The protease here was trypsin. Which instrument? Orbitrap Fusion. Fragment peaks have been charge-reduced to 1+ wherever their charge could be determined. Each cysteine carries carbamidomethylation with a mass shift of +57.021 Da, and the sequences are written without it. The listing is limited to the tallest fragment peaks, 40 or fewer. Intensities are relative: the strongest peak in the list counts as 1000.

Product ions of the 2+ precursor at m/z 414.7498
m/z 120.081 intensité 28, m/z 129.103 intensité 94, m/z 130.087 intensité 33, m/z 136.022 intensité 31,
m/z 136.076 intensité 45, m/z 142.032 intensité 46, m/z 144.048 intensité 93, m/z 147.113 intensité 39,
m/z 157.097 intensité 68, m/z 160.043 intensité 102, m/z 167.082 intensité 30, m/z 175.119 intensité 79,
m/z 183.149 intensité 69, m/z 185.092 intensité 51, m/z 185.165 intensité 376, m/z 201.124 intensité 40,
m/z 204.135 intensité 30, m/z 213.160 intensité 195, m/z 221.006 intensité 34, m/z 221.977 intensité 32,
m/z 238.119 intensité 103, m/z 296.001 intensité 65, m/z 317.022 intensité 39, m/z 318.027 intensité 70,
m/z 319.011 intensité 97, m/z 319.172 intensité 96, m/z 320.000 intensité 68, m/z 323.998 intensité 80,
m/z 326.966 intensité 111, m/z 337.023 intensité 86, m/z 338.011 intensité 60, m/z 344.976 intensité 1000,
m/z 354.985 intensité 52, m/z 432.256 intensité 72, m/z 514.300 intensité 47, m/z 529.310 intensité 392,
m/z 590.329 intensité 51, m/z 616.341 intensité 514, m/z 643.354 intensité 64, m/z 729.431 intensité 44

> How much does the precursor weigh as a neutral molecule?
Mass (neutral) 827.485 Da, computed as (m/z − 1.00728) × 2.

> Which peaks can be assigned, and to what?
175.119 y1+
185.165 a2+
213.160 b2+
319.172 y3+
432.256 y4+
529.310 y5+
616.341 y6+
729.431 y7+

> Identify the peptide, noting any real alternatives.
VLSPISGR
Estimated confidence: firm

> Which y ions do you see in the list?
y1, y3, y4, y5, y6 and y7.

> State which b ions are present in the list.
b2.